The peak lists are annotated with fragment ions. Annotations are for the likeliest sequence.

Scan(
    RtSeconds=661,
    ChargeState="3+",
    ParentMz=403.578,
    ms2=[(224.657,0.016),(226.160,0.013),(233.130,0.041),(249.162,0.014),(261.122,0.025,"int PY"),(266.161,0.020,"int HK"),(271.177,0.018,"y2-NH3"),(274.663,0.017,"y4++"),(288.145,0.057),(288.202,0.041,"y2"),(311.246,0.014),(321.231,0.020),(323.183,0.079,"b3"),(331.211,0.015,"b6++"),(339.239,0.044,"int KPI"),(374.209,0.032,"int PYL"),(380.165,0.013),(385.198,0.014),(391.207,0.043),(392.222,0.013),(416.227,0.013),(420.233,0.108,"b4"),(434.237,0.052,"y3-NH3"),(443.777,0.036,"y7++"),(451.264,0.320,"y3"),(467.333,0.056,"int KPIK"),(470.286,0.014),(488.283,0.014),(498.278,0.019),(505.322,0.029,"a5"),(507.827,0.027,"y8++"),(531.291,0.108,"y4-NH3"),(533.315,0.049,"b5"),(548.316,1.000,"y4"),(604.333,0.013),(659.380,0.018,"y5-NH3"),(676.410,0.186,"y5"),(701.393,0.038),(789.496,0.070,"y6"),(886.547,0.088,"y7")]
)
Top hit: GHKPIKPYLR [99%]
Modified residues: none
Formula: C57H93N17O12
Calculated mass: 1207.7190 Da
Intensity explained: 87%
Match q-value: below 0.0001
Neutral mass: 1207.712 Da
Order not fixed by the main ion series: G1-H2, L9-R10

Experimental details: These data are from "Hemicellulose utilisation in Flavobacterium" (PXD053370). Species of origin: Flavobacterium sp. F52. Sample conditions: strain: DSM2064 (UW101); material: whole cells; medium: minimal A medium with glucose. Protein cleavage by trypsin. What were the spectra measured on? Orbitrap Fusion.